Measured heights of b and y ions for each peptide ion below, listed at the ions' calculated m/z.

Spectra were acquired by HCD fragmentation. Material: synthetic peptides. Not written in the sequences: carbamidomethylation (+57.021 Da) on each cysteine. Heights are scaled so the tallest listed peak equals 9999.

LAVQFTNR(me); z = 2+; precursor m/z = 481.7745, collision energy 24
679.352|9999 [y5]
551.294|9101 [y4]
185.128|6401 [b2]
389.714|5297 [y6^2]
778.421|5297 [y6]
404.225|2500 [y3]
849.458|1999 [y7]
284.197|1899 [b3]
340.180|1600 [y5^2]
412.255|900 [b4]
303.178|500 [y2]
425.233|500 [y7^2]
189.135|300 [y1]
559.324|300 [b5]

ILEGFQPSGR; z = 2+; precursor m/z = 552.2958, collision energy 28
877.416|9999 [y8]
748.374|4899 [y7]
416.225|4499 [y4]
227.175|3798 [b2]
544.284|1700 [y5]
990.500|1400 [y9]
495.754|1000 [y9^2]
691.352|1000 [y6]
356.218|600 [b3]
439.212|500 [y8^2]
688.366|300 [b6]
319.172|200 [y3]
413.239|200 [b4]

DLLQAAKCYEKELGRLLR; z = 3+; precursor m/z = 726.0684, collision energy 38
853.972|9999 [y14^2]
229.118|8051 [b2]
818.454|6362 [y13^2]
918.001|5971 [y15^2]
175.119|5195 [y1]
718.888|4416 [y11^2]
782.935|3376 [y12^2]
974.543|2727 [y16^2]
342.202|2208 [b3]
638.872|1428 [y10^2]
492.819|1299 [y8^2]
364.250|1039 [y6^2]
900.461|779 [b8]
288.203|649 [y2]
727.494|649 [y6]
984.631|649 [y8]
401.287|519 [y3]
612.335|519 [b6]
470.261|390 [b4]
541.298|390 [b5]
557.341|390 [y9^2]
888.459|260 [b15^2]
1276.737|260 [y10]
428.772|130 [y7^2]

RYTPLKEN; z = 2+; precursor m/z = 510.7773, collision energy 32
631.356|9999 [b5]
759.451|5200 [b6]
444.751|4599 [b7^2]
421.219|2500 [b3]
390.198|1600 [y3]
133.061|1200 [y1]
262.103|700 [y2]
600.335|500 [y5]
320.172|400 [b2]
888.494|400 [b7]
259.640|300 [b4^2]

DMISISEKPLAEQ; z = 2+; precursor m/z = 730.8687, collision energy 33
247.075|9999 [b2]
557.293|5698 [y5]
147.076|5600 [y1]
901.463|2700 [y8]
360.159|2300 [b3]
1101.579|1700 [y10]
447.191|1500 [b4]
685.388|1400 [y6]
1014.547|700 [y9]
276.119|600 [y2]
347.156|600 [y3]
814.430|600 [y7]
1214.663|200 [y11]
460.240|100 [y4]